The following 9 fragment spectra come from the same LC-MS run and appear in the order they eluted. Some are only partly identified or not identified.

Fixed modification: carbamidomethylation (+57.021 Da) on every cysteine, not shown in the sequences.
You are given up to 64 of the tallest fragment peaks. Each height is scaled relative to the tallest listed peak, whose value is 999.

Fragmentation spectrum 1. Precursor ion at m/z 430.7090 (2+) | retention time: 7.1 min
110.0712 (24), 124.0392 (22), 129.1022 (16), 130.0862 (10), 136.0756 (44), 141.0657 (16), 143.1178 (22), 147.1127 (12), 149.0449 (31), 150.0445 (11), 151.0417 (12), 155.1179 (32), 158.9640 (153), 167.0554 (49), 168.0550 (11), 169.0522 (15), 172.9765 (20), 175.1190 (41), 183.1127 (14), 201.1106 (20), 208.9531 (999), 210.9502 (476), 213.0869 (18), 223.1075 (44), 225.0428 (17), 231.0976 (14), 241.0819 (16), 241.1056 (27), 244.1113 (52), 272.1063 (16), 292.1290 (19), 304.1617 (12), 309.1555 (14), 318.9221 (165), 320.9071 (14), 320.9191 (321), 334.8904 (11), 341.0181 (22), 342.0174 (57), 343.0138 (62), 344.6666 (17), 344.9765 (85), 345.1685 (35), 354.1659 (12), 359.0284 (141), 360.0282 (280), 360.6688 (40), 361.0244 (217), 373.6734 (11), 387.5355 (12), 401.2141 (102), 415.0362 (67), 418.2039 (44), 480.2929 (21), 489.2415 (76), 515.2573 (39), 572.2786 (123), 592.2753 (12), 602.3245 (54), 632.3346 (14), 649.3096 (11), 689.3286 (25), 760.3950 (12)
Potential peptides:
  EELANER, 0.90
PTMs: none
Monoisotopic mass: 859.4036 Da
Explained intensity: 6%
Residues the ladder does not order: none
Interpreted peaks: {"175.1190": "y_1", "231.0976": "a_2", "241.0819": "b_2-H2O", "304.1617": "y_2", "354.1659": "b_3-H2O", "418.2039": "y_3", "489.2415": "y_4", "602.3245": "y_5"}

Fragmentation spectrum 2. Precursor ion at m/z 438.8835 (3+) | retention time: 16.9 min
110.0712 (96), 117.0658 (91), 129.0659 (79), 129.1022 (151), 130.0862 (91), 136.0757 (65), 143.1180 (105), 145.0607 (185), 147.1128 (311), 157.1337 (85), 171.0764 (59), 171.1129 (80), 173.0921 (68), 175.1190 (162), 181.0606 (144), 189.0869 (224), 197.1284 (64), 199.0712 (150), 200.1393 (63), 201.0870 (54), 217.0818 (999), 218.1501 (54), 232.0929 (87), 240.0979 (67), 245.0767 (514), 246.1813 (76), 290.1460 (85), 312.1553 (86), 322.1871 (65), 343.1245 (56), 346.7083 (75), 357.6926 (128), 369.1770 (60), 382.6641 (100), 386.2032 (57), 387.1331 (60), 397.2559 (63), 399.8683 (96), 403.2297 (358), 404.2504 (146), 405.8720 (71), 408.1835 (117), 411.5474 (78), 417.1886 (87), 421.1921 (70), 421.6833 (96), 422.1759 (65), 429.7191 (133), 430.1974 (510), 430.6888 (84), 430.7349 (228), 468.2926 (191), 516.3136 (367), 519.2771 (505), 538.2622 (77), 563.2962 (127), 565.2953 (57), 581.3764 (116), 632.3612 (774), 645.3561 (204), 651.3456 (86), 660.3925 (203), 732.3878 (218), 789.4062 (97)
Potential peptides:
  EQM(ox)EAEIAHLK, 0.90
PTMs: oxidation on M3
Monoisotopic mass: 1313.6286 Da
Explained intensity: 12%
Residues the ladder does not order: E1-E6, H9-L10
Interpreted peaks: {"110.0712": "imm. H", "129.1022": "y_1-H2O", "130.0862": "y_1-NH3", "147.1128": "y_1", "240.0979": "b_2-H2O", "346.7083": "y_6-H2O++", "387.1331": "b_3-H2O", "397.2559": "y_3", "468.2926": "y_4", "581.3764": "y_5"}

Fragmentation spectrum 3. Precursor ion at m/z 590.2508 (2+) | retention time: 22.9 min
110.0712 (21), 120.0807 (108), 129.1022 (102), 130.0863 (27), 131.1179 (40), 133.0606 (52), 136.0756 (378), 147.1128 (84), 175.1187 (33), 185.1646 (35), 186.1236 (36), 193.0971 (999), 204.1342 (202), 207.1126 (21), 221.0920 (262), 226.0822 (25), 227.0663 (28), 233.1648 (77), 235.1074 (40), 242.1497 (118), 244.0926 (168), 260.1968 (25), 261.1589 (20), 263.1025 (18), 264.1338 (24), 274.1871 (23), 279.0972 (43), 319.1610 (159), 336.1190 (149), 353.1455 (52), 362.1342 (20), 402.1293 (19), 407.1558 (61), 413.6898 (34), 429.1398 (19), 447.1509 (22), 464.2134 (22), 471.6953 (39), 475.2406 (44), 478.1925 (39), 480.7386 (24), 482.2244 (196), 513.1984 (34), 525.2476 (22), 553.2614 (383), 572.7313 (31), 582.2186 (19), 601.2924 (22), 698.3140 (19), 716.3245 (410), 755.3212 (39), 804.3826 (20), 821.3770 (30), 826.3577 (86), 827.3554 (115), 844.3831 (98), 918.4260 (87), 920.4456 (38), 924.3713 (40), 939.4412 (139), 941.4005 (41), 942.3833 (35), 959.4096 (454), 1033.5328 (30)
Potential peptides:
  DHTAGPHCER, 0.85
PTMs: only the fixed ones
Monoisotopic mass: 1178.4887 Da
Explained intensity: 11%
Residues the ladder does not order: D1-H2, P6-H7, C8-E9
Interpreted peaks: {"110.0712": "imm. H", "175.1187": "y_1", "413.6898": "y_7++", "464.2134": "y_8++", "698.3140": "y_5", "716.3245": "b_7", "755.3212": "y_6", "826.3577": "y_7"}

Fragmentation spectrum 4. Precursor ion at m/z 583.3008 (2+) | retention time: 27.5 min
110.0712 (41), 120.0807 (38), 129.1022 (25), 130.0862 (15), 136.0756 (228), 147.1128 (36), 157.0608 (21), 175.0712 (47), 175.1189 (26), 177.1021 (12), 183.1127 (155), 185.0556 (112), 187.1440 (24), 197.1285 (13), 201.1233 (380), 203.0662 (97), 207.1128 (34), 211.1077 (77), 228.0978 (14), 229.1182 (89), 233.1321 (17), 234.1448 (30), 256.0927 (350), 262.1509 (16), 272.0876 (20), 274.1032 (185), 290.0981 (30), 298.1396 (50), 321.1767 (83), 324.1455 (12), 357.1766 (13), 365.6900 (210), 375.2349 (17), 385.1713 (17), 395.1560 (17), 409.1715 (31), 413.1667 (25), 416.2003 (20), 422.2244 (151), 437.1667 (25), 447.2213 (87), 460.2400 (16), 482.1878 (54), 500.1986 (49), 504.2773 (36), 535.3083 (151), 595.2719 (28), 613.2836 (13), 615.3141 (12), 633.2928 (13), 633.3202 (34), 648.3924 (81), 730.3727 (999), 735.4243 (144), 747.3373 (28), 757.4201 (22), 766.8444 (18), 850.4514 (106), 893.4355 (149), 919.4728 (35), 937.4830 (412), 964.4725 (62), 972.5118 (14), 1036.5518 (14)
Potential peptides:
  EVSDSLLTSSK, 0.99
PTMs: none
Monoisotopic mass: 1164.5874 Da
Explained intensity: 38%
Residues the ladder does not order: none
Interpreted peaks: {"129.1022": "y_1-H2O", "130.0862": "y_1-NH3", "147.1128": "y_1", "201.1233": "a_2", "211.1077": "b_2-H2O", "229.1182": "b_2", "234.1448": "y_2", "272.0876": "int SDS-H2O", "290.0981": "int SDS", "298.1396": "b_3-H2O", "321.1767": "y_3", "413.1667": "b_4-H2O", "422.2244": "y_4", "460.2400": "y_9-H2O++", "500.1986": "b_5-H2O", "535.3083": "y_5", "613.2836": "b_6-H2O", "648.3924": "y_6", "735.4243": "y_7", "850.4514": "y_8", "919.4728": "y_9-H2O", "937.4830": "y_9", "1036.5518": "y_10"}

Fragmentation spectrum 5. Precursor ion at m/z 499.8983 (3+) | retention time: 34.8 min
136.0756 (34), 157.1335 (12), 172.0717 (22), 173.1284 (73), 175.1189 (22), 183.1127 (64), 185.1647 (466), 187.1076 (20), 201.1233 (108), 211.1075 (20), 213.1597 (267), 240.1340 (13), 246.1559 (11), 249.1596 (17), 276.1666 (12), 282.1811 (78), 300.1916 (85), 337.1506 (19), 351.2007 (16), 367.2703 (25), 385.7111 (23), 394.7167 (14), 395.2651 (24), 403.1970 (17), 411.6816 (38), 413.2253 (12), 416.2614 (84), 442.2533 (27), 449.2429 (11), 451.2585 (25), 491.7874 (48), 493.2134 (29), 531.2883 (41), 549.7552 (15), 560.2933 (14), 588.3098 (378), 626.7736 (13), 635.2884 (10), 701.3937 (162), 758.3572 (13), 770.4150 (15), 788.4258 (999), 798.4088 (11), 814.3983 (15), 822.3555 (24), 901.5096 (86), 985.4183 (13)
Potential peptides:
  EVGNLYDM(ox)FHTR, 0.90
PTMs: oxidation on M8
Monoisotopic mass: 1496.6718 Da
Explained intensity: 11%
Residues the ladder does not order: E1-V2, G3-N4, D7-M8
Interpreted peaks: {"136.0756": "imm. Y", "175.1189": "y_1", "201.1233": "a_2", "211.1075": "b_2-H2O", "276.1666": "y_2", "411.6816": "y_6++", "413.2253": "y_3", "493.2134": "y_7++", "549.7552": "y_8++", "560.2933": "y_4", "626.7736": "y_10-NH3++", "635.2884": "y_10++", "758.3572": "y_6-CH4SO", "822.3555": "y_6", "985.4183": "y_7"}
Apparently also in the isolation window: VLSIGDGIAR [z=2] - b_2 213.1597, y_2 246.1559, b_3 300.1916, y_4 416.2614, y_5 531.2883, y_6 588.3098, y_7 701.3937, y_8 788.4258, y_9 901.5096

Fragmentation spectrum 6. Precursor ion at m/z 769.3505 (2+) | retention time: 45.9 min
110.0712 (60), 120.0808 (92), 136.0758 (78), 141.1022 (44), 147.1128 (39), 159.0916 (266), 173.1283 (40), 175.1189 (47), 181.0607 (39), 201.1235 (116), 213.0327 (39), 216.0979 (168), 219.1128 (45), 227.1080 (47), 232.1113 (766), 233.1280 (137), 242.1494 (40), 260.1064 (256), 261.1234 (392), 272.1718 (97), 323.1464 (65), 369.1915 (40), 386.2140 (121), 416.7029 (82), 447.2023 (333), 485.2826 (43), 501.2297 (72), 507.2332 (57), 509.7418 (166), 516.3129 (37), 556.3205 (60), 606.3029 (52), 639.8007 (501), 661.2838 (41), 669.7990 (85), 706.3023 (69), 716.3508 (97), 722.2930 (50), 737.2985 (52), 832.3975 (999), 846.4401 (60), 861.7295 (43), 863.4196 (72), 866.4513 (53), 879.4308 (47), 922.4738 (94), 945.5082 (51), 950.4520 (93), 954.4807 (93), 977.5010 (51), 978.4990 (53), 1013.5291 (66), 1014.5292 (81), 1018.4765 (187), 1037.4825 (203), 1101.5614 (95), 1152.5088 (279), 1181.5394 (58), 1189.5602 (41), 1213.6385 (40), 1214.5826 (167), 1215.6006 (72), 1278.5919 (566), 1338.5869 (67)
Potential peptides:
  CVPYWPEVGM(ox)QR, 0.99
PTMs: oxidation on M10
Monoisotopic mass: 1536.6854 Da
Explained intensity: 63%
Residues the ladder does not order: C1-V2, P6-E7, G9-Q11
Interpreted peaks: {"136.0758": "imm. Y", "159.0916": "imm. W", "175.1189": "y_1", "232.1113": "a_2", "233.1280": "int PY-CO", "260.1064": "b_2", "261.1234": "int PY", "386.2140": "y_3-CH4SO", "416.7029": "y_7++", "447.2023": "int PYW", "501.2297": "y_8-NH3++", "507.2332": "y_4", "509.7418": "y_8++", "606.3029": "y_5", "639.8007": "y_10++", "706.3023": "b_5", "832.3975": "y_7", "954.4807": "y_8-CH4SO", "1018.4765": "y_8", "1181.5394": "y_9", "1278.5919": "y_10"}

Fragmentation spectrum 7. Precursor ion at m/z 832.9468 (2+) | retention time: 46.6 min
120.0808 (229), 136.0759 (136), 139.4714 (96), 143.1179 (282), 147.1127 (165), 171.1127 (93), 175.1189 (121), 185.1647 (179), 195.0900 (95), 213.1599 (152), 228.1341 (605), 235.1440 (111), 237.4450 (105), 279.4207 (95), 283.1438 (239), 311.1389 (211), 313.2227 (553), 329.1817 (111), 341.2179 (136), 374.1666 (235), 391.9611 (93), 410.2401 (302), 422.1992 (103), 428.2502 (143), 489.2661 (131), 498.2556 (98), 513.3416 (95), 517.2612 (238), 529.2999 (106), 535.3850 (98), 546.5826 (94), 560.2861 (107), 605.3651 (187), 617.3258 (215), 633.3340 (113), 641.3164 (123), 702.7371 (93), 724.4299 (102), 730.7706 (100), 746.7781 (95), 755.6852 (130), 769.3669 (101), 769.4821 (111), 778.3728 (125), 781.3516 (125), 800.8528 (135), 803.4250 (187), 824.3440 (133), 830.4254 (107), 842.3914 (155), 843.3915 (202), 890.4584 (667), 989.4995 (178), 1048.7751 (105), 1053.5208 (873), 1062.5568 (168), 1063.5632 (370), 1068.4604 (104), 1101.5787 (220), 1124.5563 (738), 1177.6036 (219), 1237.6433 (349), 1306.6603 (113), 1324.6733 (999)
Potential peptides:
  VAGISLAYSSVQDVQK, 0.99
PTMs: none
Monoisotopic mass: 1663.8781 Da
Explained intensity: 52%
Residues the ladder does not order: V1-A2, S10-V11, D13-Q15
Interpreted peaks: {"136.0759": "imm. Y", "143.1179": "a_2", "147.1127": "y_1", "171.1127": "b_2", "228.1341": "b_3", "313.2227": "a_4", "329.1817": "int AGIS", "341.2179": "b_4", "410.2401": "b_5-H2O", "428.2502": "b_5", "489.2661": "y_4", "617.3258": "y_5", "803.4250": "y_7", "890.4584": "y_8", "1053.5208": "y_9", "1124.5563": "y_10", "1237.6433": "y_11", "1306.6603": "y_12-H2O", "1324.6733": "y_12"}

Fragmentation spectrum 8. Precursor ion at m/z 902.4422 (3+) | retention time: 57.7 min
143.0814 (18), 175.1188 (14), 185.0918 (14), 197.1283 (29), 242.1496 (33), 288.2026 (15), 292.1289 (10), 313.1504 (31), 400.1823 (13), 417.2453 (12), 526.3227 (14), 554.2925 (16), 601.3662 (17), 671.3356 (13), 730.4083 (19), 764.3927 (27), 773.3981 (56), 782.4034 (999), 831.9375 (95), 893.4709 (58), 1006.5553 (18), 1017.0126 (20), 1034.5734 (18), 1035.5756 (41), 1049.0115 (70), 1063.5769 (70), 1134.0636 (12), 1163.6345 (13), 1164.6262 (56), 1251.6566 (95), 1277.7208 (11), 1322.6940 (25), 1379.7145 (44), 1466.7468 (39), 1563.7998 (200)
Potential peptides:
  YGAFGLPITVAHVDGQTHM(ox)LFGSDR, 0.60
Interpreted peaks: {"175.1188": "y_1", "292.1289": "b_3", "1017.0126": "y_19-CH4SO++", "1049.0115": "y_19++", "1134.0636": "y_21++"}
Apparently also in the isolation window: AAVPSGASTGIYEALELR [z=2] - b_2 143.0814, b_3 242.1496, y_2 288.2026, y_3 417.2453, b_7 554.2925, y_5 601.3662, y_6 730.4083, y_7 893.4709, y_8 1006.5553, y_9 1063.5769, y_10 1164.6262, y_11 1251.6566, y_12 1322.6940, y_13 1379.7145, y_14 1466.7468, y_15 1563.7998

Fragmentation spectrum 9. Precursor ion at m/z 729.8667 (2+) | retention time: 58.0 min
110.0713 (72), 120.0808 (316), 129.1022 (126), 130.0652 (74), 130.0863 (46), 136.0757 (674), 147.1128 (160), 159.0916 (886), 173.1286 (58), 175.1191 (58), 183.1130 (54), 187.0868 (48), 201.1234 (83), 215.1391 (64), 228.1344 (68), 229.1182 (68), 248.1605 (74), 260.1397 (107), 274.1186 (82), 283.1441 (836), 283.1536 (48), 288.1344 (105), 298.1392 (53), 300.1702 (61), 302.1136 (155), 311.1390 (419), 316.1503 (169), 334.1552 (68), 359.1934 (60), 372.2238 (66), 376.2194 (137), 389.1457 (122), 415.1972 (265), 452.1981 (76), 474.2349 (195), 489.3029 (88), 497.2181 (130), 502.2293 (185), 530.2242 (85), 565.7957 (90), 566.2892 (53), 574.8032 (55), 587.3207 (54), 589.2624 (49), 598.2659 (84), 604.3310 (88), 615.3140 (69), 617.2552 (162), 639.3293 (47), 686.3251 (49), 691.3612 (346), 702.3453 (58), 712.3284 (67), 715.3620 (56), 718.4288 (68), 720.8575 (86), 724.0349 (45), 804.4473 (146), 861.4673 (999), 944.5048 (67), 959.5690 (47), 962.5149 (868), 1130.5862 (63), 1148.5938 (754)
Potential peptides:
  YFWTGLSDIQTK, 0.99
PTMs: none
Monoisotopic mass: 1457.7191 Da
Explained intensity: 78%
Residues the ladder does not order: Y1-F2
Interpreted peaks: {"120.0808": "imm. F", "129.1022": "y_1-H2O", "130.0863": "y_1-NH3", "136.0757": "imm. Y", "147.1128": "y_1", "159.0916": "imm. W", "173.1286": "int LS-CO", "183.1130": "int LS-H2O", "201.1234": "int LS", "229.1182": "int DI", "248.1605": "y_2", "260.1397": "int WT-CO", "283.1441": "a_2", "288.1344": "int WT", "298.1392": "int LSD-H2O", "311.1390": "b_2", "316.1503": "int LSD", "334.1552": "int FW", "359.1934": "y_3-NH3", "376.2194": "y_3", "489.3029": "y_4", "497.2181": "b_3", "565.7957": "y_10-H2O++", "566.2892": "y_10-NH3++", "574.8032": "y_10++", "598.2659": "b_4", "604.3310": "y_5", "639.3293": "y_11-H2O++", "691.3612": "y_6", "720.8575": "precursor-H2O++", "804.4473": "y_7", "861.4673": "y_8", "944.5048": "y_9-H2O", "962.5149": "y_9", "1130.5862": "y_10-H2O", "1148.5938": "y_10"}

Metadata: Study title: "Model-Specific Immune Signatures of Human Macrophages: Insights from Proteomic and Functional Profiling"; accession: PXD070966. The specimen is from Homo sapiens. The study compares the proteomes of primary human blood monocyte-derived macrophages with the macrophage-like cell line models THP-1 and BLaER1. Cells were left untreated or stimulated with IFN-gamma or IL-4 for 6, 24 or 48 hours and analysed by label-free proteomics alongside metabolic assays. These runs are primary macrophages from one donor, IFN-gamma-stimulated or untreated at 48 hours. Cells lysed in RIPA buffer with protease and phosphatase inhibitors; 25 µg protein digested with the iST kit (trypsin, 2 h) on a PreON robot; label-free LC-MS/MS on an Orbitrap Exploris 480. Protease used: trypsin. Spectra were recorded on Orbitrap Exploris 480 using HCD fragmentation.